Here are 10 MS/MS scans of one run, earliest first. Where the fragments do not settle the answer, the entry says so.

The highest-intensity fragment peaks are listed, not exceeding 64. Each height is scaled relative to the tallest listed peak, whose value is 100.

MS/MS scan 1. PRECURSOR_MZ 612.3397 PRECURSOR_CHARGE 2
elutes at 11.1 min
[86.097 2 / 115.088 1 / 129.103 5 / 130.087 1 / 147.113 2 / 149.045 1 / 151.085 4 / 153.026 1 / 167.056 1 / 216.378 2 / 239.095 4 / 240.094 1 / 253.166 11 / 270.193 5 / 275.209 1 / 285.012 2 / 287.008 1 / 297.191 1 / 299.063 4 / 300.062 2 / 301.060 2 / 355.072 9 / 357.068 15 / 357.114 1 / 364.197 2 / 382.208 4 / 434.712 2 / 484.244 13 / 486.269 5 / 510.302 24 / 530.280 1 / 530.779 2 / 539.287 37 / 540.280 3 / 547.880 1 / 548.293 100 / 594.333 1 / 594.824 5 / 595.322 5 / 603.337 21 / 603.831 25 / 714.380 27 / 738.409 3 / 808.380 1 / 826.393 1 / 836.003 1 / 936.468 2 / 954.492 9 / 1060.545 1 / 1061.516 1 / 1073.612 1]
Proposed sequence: no reliable match

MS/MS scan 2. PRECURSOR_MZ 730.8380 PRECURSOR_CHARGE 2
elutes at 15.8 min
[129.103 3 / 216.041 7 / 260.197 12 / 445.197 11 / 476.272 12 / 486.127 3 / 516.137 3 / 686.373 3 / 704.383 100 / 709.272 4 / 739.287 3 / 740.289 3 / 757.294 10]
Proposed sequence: (-17.03)-QFM(+15.99)HDVIDSELK
Estimated confidence: weak, 55%
Next best: none found
Annotation:
260.20: y2
476.27: y4
704.38: y6
757.29: b6
129.10: y1-18
686.37: y6-18
739.29: b6-18

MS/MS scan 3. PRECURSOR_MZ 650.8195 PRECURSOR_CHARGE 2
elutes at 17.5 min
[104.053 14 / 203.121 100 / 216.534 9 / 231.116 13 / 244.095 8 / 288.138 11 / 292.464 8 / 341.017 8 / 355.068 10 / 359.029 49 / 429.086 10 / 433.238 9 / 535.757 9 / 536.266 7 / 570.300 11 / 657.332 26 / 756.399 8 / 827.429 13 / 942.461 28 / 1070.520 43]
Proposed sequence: VMGWIPPGQC(+57.02)R
Estimated confidence: moderate, 75%
Next best: none found
Annotation:
1070.52: y9
231.12: b2
288.14: b3
203.12: a2
104.05: immonium M

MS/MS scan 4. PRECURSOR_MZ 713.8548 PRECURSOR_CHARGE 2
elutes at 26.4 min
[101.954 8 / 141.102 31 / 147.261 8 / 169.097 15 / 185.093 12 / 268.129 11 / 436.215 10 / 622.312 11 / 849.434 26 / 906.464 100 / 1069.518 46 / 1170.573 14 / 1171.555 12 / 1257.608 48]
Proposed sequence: APSTYGGGLSVSSSR picked at isotope +1
Estimated confidence: strong, 90%
Next best: none found
Theoretical neutral mass: 1424.6896 Da
Annotation:
436.22: y4
622.31: y6
849.43: y9
906.46: y10
1069.52: y11
1170.57: y12
1257.61: y13
169.10: b2
141.10: a2
185.09: PS internal

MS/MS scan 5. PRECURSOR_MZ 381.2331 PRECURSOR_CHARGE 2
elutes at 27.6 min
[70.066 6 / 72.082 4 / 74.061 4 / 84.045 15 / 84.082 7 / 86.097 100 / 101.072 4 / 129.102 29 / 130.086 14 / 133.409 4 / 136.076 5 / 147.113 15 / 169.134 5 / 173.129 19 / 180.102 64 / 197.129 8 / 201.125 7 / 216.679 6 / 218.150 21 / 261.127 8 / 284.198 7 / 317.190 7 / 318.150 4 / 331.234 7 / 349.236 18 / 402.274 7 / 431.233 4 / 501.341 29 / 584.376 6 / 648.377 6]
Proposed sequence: LM(+15.99)VALAK
Estimated confidence: strong, 95%
Next best: none found
Theoretical neutral mass: 760.4517 Da
Annotation:
147.11: y1
218.15: y2
331.23: y3
402.27: y4
501.34: y5
648.38: y6
261.13: b2
431.23: b4
129.10: y1-18
130.09: y1-17
201.13: y2-17
584.38: y6-64
197.13: b2-64
349.24: precursor-64^2
284.20: VAL internal
318.15: M(+15.99)VA internal
72.08: immonium V
84.08: immonium K-17
86.10: immonium L/I

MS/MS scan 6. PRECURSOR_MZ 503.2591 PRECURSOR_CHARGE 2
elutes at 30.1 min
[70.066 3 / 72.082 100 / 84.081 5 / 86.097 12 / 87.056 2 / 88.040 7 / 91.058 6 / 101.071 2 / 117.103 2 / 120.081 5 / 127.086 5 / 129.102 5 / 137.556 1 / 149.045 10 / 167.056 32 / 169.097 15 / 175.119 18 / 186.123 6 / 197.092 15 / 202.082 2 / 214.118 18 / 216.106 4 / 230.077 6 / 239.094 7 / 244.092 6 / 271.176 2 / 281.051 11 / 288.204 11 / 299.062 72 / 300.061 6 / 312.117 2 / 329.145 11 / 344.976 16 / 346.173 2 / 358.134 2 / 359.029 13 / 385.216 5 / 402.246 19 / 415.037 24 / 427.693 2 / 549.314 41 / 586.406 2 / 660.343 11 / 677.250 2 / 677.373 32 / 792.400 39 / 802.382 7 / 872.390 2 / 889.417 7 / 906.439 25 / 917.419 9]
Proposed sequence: VNDQFNLR
Estimated confidence: very strong, 99%
Next best: none found
Theoretical neutral mass: 1004.5039 Da
Annotation:
175.12: y1
288.20: y2
402.25: y3
549.31: y4
677.37: y5
792.40: y6
906.44: y7
214.12: b2
329.15: b3
271.18: y2-17
385.22: y3-17
660.34: y5-17
889.42: y7-17
197.09: b2-17
312.12: b3-17
186.12: a2
202.08: ND-28 internal
230.08: ND internal
244.09: DQ internal
358.13: NDQ internal
72.08: immonium V
86.10: immonium L/I
87.06: immonium N
88.04: immonium D
101.07: immonium Q
120.08: immonium F

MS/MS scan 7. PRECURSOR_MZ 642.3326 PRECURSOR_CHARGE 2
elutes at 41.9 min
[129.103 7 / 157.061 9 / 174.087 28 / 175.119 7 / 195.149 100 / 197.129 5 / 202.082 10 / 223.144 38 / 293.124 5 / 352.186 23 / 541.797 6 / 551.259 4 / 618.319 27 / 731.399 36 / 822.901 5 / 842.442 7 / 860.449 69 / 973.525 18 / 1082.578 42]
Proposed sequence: unknown

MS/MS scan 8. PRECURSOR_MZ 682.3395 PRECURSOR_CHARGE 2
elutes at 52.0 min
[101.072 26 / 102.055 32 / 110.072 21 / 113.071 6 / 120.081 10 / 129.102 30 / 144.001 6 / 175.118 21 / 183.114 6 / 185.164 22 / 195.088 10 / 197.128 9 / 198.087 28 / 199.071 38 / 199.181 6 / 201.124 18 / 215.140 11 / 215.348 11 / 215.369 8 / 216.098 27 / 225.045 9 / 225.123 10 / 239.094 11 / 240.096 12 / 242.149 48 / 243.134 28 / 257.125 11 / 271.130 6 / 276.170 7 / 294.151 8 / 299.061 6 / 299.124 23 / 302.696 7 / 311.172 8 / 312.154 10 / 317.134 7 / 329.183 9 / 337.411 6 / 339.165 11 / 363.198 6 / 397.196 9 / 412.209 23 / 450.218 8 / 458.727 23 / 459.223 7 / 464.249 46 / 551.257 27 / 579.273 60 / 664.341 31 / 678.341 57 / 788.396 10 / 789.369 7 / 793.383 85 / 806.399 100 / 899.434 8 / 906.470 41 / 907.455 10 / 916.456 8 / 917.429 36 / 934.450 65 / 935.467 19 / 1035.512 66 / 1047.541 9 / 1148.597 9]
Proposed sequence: unidentified

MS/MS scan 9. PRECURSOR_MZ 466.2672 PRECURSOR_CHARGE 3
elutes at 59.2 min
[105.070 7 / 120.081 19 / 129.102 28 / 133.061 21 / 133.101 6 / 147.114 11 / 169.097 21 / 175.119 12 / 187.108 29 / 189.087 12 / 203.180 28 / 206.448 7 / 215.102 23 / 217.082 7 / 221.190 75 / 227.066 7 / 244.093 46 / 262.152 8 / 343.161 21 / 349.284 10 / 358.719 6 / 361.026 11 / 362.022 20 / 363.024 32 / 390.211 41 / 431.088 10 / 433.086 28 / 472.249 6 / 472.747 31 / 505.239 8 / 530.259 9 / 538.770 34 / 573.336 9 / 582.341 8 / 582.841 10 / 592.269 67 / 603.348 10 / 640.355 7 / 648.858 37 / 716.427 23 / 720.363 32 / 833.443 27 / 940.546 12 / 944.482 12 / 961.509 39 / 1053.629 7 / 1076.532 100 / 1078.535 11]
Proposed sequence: unassigned

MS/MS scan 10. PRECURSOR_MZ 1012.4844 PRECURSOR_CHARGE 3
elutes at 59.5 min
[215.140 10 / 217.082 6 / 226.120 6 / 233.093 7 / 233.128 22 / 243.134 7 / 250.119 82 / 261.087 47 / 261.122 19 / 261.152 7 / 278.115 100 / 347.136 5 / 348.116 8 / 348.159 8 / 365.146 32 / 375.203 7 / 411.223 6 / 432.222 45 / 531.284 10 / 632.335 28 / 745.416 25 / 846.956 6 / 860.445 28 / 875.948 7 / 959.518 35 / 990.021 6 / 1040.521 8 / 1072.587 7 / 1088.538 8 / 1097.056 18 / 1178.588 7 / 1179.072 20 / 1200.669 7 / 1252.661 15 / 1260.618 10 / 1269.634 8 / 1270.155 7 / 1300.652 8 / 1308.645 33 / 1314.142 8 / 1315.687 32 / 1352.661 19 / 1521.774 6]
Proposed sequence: no peptide assigned

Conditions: Biofilms were scraped from the walls of a nuclear facility storage pool at four locations. Each sample was analysed once by metaproteomics to identify taxa and compare the functions of the two main genera. Sample conditions: organism: biofilm bacterial community (Sphingomonas, Caulobacter, Acidovorax); material: biofilm scraped from pool wall; setting: storage pool for radioactive materials in a nuclear facility. Peptides were generated by digestion with trypsin. Spectrometer: Q Exactive HF.